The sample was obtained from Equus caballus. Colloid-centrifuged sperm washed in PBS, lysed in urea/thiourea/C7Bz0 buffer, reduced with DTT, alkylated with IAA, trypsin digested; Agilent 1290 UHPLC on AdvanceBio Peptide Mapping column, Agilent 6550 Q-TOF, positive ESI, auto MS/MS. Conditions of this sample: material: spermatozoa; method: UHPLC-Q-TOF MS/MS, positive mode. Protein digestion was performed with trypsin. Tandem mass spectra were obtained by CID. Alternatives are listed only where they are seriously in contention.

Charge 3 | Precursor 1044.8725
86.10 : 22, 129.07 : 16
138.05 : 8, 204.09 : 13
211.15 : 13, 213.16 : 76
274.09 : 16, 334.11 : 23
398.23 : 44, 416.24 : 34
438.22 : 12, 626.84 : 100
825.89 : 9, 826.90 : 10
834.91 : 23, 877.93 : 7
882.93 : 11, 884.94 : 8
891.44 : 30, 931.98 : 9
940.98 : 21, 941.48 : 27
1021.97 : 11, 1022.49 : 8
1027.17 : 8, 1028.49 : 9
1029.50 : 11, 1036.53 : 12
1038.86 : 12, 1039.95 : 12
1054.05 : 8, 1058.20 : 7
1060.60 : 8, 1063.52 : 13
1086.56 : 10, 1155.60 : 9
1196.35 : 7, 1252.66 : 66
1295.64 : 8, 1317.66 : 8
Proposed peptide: QTVGLGQAGDHQSFEILVPPLDGQSSKPAR - toss-up, 60%
Observed mass: 3131.596 Da
Identified fragments: 626.84 -> y12(2+) | 1252.66 -> y12 | 891.44 -> b17(2+) | 941.48 -> b18(2+)+i | 834.91 -> b16(2+) | 86.10 -> imm. L/I | 940.98 -> b18(2+) | 1038.86 -> precursor-18(3+) | 1029.50 -> b20-17(2+) | 882.93 -> b17-17(2+) | 1155.60 -> y11 | 825.89 -> b16-18(2+) | 931.98 -> b18-18(2+) | 1317.66 -> y25(2+)